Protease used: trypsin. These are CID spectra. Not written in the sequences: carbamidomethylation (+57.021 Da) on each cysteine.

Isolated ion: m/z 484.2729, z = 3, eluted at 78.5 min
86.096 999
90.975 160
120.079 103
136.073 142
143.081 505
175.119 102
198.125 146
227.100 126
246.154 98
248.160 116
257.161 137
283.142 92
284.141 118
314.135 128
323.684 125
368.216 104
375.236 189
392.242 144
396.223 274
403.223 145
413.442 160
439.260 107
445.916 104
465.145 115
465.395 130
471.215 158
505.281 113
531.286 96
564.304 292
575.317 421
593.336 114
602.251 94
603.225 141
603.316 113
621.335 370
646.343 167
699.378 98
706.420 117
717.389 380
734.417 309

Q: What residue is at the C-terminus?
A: Residue: arginine (R).

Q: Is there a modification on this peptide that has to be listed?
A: No.

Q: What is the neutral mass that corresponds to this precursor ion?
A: 1449.797 Da, obtained as 3 × (m/z − 1.00728).

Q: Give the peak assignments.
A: 175.119 = y1 +R, 375.236 = y3 +TV, 575.317 = y5 +AE, 646.343 = y6 +A, 323.684 = y6^2, 717.389 = y7 +A, 593.336 = y12^2, 564.304 = b6, 621.335 = b7 +G, 734.417 = b8 +L, 257.161 = y2-NH3, 699.378 = y7-H2O, 603.316 = b7-H2O, 143.081 = internal AA, 283.142 = internal PQG, 396.223 = internal PQGL, 86.096 = L/I immonium

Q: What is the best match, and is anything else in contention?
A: PAPQGLGLAAAETVR
Confidence: confident

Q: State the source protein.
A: Small ribosomal subunit protein uS5 (rpsE, I3R7N9), residues 146 to 160 (other genes whose proteins hold it: 1).

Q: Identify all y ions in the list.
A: y1, y3, y5, y6, y7 and y12.

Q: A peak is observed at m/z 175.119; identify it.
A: For m/z 175.119, the assignment is y1: the last residue (R), charge 1+.